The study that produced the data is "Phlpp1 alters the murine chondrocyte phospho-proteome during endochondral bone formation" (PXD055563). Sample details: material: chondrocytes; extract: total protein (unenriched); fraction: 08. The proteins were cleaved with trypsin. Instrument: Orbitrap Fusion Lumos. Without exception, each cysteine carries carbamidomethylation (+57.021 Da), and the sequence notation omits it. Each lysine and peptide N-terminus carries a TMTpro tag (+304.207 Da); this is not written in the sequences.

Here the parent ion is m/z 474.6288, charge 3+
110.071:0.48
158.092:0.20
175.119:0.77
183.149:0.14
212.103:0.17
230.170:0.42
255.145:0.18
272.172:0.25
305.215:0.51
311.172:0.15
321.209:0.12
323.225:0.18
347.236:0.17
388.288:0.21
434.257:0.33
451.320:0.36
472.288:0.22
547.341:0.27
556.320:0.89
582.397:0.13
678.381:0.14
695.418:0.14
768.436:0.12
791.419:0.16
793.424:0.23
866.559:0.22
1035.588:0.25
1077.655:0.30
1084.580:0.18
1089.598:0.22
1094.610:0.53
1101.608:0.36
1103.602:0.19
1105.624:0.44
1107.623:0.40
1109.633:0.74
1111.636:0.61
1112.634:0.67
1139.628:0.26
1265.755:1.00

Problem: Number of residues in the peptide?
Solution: The peptide has 7 residues.

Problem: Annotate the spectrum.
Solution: 158.092 [y1-NH3] | 175.119 [y1] | 305.215 [cleaved tag] | 556.320 [y5] | 866.559 [b2] | 1077.655 [b4]

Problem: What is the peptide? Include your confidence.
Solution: KEPNVAR [probable]